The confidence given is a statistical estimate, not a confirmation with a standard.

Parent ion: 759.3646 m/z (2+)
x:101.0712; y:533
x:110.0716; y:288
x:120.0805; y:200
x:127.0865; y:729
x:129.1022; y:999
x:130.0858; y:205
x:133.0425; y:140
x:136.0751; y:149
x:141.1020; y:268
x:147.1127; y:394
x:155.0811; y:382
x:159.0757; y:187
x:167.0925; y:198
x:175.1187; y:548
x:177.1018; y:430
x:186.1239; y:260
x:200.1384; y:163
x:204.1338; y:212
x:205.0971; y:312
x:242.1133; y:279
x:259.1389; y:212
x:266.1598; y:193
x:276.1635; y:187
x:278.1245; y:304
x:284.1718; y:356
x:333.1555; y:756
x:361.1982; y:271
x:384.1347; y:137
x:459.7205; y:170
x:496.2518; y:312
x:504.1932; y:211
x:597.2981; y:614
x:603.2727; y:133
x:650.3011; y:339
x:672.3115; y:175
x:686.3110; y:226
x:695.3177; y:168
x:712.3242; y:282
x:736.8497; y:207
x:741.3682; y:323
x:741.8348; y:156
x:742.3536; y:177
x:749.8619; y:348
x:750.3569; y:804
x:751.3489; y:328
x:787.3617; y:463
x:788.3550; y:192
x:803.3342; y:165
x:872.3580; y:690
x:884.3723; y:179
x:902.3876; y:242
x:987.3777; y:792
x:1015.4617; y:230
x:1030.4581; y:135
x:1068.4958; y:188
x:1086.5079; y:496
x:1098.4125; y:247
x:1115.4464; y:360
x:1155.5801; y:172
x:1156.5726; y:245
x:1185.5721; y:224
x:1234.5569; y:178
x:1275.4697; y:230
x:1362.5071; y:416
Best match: GFQVALDHHNDHK
Posterior probability: 99%
Elemental formula: C66H96N22O20; Mass error: -1.6 ppm; Cleavages seen: 9 of 12; From protein: Cytoplasmic aconitate hydratase (ACO1, A0A9L0STE1); Protein positions: 518-530; Species: Equus caballus; Neutral mass: 1516.715 Da
Interpreted peaks: imm. Q at 101.0712, imm. H at 110.0716, imm. F at 120.0805, y1-H2O at 129.1022, y1-NH3 at 130.0858, y1 at 147.1127, a2 at 177.1018, b2 at 205.0971, y2-H2O at 266.1598, y2 at 284.1718, b3 at 333.1555, int(DHHN) at 504.1932, y5 at 650.3011, b12(2+) at 686.3110, precursor-H2O(2+) at 750.3569, y6 at 787.3617, y7-H2O at 884.3723, y7 at 902.3876, y8 at 1015.4617, y9-H2O at 1068.4958, y9 at 1086.5079, y10 at 1185.5721, b11 at 1234.5569

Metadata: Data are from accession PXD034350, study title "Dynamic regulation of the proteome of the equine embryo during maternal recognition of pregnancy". The analysed material came from Equus caballus. Conditions of this sample: material: embryo (conceptus). Enzyme used for proteolysis: trypsin. The instrument was Q Exactive HF, and the fragmentation method was HCD.